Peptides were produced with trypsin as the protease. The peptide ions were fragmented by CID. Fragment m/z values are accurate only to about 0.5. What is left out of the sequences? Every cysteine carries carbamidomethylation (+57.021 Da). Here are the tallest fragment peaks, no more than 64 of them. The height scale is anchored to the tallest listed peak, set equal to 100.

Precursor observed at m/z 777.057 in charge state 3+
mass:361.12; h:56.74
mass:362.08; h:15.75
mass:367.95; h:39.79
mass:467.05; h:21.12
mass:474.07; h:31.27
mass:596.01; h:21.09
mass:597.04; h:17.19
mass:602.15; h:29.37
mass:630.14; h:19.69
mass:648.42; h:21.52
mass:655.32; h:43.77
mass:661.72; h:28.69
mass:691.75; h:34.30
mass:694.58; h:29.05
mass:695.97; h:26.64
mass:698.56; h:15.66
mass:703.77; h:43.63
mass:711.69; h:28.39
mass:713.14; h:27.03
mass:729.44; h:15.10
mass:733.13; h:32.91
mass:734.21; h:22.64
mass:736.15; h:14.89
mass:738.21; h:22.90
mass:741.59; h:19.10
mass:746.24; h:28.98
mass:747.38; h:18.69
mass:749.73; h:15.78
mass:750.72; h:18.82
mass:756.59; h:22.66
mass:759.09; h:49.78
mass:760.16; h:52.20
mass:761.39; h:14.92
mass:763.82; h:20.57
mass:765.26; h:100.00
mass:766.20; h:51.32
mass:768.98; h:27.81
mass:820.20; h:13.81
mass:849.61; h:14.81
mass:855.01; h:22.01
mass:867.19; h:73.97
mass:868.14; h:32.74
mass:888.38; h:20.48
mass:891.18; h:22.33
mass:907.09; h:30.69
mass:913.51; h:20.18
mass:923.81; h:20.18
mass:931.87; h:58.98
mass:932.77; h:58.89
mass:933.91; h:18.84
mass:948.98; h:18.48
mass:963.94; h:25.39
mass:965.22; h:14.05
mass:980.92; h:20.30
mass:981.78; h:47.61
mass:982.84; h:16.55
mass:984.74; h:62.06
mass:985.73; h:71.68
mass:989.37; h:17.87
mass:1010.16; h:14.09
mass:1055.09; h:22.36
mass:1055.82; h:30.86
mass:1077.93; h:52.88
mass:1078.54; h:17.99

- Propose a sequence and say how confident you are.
  GYFVEPTIISDVSTSMQIWR (99%)

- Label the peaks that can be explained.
  867.19 (y15 2+) | 984.74 (b18 2+) | 931.87 (y16 2+) | 361.12 (y2) | 1077.93 (b19 2+) | 981.78 (y17 2+) | 655.32 (y11 2+) | 367.95 (b3) | 733.13 (y5) | 474.07 (y3) | 602.15 (y4) | 746.24 (b14-H2O 2+) | 711.69 (y12 2+) | 1055.09 (y18 2+) | 467.05 (b4) | 596.01 (b5) | 362.08 (y2 M+1) | 820.20 (y6)

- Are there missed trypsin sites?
  Zero missed sites.

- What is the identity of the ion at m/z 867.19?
  m/z 867.19 corresponds to y15 2+, i.e. the last 15 residues (PTIISDVSTSMQIWR), charge 2+.